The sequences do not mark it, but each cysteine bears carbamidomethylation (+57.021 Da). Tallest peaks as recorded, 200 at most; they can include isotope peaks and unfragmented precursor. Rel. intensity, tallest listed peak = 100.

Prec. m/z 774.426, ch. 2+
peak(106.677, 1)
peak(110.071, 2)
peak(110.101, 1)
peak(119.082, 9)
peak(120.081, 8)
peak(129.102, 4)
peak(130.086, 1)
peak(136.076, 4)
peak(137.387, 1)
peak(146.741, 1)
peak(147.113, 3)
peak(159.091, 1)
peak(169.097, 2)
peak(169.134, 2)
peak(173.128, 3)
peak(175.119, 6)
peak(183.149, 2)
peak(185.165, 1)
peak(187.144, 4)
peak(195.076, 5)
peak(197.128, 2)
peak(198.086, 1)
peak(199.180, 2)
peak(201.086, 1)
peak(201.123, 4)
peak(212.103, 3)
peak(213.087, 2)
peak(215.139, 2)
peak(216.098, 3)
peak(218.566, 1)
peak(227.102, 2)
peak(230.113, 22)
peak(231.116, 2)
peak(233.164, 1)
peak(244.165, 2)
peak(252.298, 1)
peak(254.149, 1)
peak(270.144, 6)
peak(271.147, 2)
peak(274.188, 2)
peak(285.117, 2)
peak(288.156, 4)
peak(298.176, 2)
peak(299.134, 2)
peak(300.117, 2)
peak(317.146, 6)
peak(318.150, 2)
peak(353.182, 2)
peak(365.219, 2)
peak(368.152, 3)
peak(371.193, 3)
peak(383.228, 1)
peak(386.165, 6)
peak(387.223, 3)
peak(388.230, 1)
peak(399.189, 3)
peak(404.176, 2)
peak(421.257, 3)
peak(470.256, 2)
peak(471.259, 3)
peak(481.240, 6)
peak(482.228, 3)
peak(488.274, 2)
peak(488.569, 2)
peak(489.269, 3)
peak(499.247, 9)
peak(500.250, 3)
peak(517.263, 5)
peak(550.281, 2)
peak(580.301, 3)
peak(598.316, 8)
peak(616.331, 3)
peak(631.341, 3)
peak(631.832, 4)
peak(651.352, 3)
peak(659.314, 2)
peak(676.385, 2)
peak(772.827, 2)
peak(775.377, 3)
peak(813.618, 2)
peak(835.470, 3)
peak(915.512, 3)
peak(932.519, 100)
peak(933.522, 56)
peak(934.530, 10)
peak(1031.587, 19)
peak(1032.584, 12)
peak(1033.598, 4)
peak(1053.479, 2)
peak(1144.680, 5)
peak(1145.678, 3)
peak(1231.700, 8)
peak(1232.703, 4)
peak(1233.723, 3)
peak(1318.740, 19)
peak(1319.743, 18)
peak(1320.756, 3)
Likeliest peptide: TQSSLVPALTEFVR 99%
Mods: none | Molecular formula: C69H114N18O22 | Theoretical neutral mass: 1546.8355 Da | Bond coverage: 10 of 13 | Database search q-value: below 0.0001 | From protein: Protein CutA (Cuta, Q9CQ89) | Residues: 123-136 | Observed mass: 1546.837 Da | Order not shown by the fragments: T1-Q2, A8-L9, T10-E11
Matched peaks:
m/z 120.081: Imm-F
m/z 169.097: int. PA
m/z 169.134: int. VP-CO
m/z 173.128: int. SL-CO
m/z 175.119: y1
m/z 187.144: int. LT-CO
m/z 197.128: int. VP
m/z 198.086: int. QS-H2O
m/z 201.123: int. SL
m/z 212.103: b2-H2O
m/z 213.087: b2-NH3
m/z 215.139: int. LT
m/z 216.098: int. QS
m/z 230.113: b2
m/z 231.116: b2 isotope
m/z 270.144: int. SSL-H2O
m/z 271.147: int. SSL-H2O isotope
m/z 274.188: y2
m/z 288.156: int. SSL
m/z 299.134: b3-H2O
m/z 300.117: b3-NH3
m/z 317.146: b3
m/z 318.150: b3 isotope
m/z 383.228: int. PALT
m/z 386.165: b4-H2O
m/z 387.223: int. SSLV
m/z 388.230: int. SSLV isotope
m/z 404.176: b4
m/z 421.257: y3
m/z 489.269: a5
m/z 499.247: b5-H2O
m/z 500.250: b5-H2O isotope
m/z 517.263: b5
m/z 598.316: b6-H2O
m/z 616.331: b6
m/z 651.352: y5
m/z 835.470: y7
m/z 932.519: y8
m/z 933.522: y8 isotope
m/z 934.530: y8 2nd isotope
m/z 1031.587: y9
m/z 1032.584: y9 isotope
m/z 1144.680: y10
m/z 1145.678: y10 isotope
m/z 1231.700: y11
m/z 1232.703: y11 isotope
m/z 1318.740: y12
m/z 1319.743: y12 isotope
m/z 1320.756: y12 2nd isotope

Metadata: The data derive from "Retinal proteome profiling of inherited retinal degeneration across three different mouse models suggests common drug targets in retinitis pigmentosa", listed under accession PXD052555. Organism(s): Mus musculus. Conditions of this sample: material: retina; genotype: Pde6b rd10 homozygous; health: retinitis pigmentosa model; time: postnatal day 38; setting: dark rearing to postnatal day 28, then cyclic light rearing for 9 days; sex: male. Cleavage enzyme: trypsin. Instrument = Q Exactive; fragmentation = HCD.